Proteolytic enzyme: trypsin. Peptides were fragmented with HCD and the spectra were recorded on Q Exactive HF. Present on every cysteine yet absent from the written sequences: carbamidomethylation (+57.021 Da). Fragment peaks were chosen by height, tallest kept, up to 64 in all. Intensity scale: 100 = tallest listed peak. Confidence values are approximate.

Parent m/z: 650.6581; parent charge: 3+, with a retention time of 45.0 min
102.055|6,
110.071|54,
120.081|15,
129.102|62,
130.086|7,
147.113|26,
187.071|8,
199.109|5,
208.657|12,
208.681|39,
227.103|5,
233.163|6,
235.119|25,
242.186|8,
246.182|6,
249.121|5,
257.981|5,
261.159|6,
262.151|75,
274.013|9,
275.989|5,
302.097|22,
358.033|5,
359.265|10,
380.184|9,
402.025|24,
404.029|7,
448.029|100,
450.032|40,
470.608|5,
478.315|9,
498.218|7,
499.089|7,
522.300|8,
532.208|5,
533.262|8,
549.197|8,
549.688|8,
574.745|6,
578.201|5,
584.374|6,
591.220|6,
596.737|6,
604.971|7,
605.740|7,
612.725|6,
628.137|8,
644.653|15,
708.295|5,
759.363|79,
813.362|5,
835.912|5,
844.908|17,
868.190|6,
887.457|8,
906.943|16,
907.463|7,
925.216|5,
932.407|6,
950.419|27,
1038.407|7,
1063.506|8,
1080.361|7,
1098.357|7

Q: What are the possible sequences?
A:
- HPEESQLEIKPEGVDSR [confident, 99%]

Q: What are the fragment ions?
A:
y2 +SR 262.151
y5 +GVD 533.262
y7 +PE 759.363
y7²⁺ 380.184
y8 +K 887.457
y16²⁺ 906.943
y16³⁺ 604.971
b2 +HP 235.119
b6 708.295
b8 +LE 950.419
b9 +I 1063.506
b15²⁺ 844.908
b8-H2O 932.407
b15-H2O²⁺ 835.912
p-H2O³⁺ 644.653
internal PEGVD 498.218
Imm-E 102.055
Imm-H 110.071